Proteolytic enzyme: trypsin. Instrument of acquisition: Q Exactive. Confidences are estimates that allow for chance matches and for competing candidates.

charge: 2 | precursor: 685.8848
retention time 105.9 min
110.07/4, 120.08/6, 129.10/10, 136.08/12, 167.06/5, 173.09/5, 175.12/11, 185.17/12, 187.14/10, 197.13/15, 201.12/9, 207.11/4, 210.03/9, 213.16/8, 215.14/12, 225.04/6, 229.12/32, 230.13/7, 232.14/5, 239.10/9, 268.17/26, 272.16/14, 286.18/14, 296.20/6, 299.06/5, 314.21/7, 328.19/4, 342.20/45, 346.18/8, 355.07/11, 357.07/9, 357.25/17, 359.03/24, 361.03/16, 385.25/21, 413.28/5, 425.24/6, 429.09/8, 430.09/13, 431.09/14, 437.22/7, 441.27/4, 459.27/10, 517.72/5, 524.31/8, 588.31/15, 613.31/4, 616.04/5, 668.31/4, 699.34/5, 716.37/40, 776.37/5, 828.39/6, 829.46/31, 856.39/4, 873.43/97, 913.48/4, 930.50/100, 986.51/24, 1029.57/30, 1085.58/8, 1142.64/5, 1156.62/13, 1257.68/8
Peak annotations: 175.12 y1 +R, 232.14 y2 +G, 346.18 y3 +N, 459.27 y4 +L, 588.31 y5 +E, 716.37 y6 +Q, 829.46 y7 +L, 930.50 y8 +T, 1029.57 y9 +V, 1257.68 y11 +DL, 229.12 b2 +LD, 342.20 b3 +L, 441.27 b4 +V, 699.34 y6-17, 913.48 y8-17, 524.31 b5-18, 201.12 a2, 314.21 a3, 413.28 a4, 185.17 internal-LV-28, 187.14 internal-TL-28, 197.13 internal-TL-18, 213.16 internal-LV, 215.14 internal-TL, 328.19 internal-DLV
Suggested sequence: LDLVTLQELNGR
Certainty: high
Modifications: none
Calculated monoisotopic mass: 1369.7565 Da
Error: -1.1 ppm
Matched intensity: 48%
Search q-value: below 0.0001